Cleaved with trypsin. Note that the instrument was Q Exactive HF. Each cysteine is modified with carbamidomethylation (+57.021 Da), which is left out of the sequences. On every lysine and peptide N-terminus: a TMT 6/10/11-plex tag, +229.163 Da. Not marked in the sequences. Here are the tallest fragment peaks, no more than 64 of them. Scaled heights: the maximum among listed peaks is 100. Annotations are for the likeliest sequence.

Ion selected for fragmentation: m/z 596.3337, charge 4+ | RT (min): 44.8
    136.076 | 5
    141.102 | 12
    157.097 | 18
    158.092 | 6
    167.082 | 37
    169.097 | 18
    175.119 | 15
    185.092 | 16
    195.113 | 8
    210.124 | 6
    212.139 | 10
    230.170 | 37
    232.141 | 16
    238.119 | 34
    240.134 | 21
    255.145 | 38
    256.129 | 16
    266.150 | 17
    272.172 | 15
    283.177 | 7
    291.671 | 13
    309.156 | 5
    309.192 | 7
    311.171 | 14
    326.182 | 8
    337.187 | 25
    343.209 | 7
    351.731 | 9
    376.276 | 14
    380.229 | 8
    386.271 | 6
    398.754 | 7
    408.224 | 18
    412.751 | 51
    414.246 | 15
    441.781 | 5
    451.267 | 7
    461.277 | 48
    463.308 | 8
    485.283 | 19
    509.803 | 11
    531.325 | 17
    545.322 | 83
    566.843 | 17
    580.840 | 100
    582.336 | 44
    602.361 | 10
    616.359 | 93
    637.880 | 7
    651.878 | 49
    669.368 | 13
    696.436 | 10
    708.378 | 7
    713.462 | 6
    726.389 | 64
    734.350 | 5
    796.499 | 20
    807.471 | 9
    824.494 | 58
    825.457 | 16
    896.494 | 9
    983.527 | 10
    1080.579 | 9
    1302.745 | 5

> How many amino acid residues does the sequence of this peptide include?
Peptide length = 24 residues.

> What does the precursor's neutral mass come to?
2381.306 Da = 4 × (m/z − 1.00728).

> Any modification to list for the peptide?
No, there is none to report.

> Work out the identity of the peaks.
y1 +R (175.119); y2 +P (272.172); y3 +A (343.209); y4 +A (414.246); y5 +A (485.283); y6 +P (582.336); y6^2+ (291.671); y7 +S (669.368); y8 +G (726.389); y9 +V (825.457); y10 +A (896.494); y11 +S (983.527); y12 +P (1080.579); b1 +R (386.271); b5 (696.436); b6 +Q (824.494); b6^2+ (412.751); b7^2+ +P (461.277); b8^2+ +P (509.803); b9^2+ +A (545.322); b10^2+ +A (580.840); b11^2+ +A (616.359); b12 +A (1302.745); b12^2+ (651.878); y1-NH3 (158.092); y2-NH3 (255.145); y3-NH3 (326.182); y8-H2O (708.378); b6-NH3 (807.471); a6 (796.499); internal-AP-CO (141.102); internal-VG (157.097); internal-PS-H2O (167.082); internal-AP (169.097); internal-PS (185.092); internal-PP (195.113); internal-APS-H2O (238.119); internal-APA (240.134); internal-APS (256.129); internal-PPA (266.150); internal-APAA (311.171); internal-PPAA (337.187); internal-PPAAA (408.224); whole tag (230.170)

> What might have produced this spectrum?
RAPAAQPPAAAAPSAVGSPAAAPR (secure)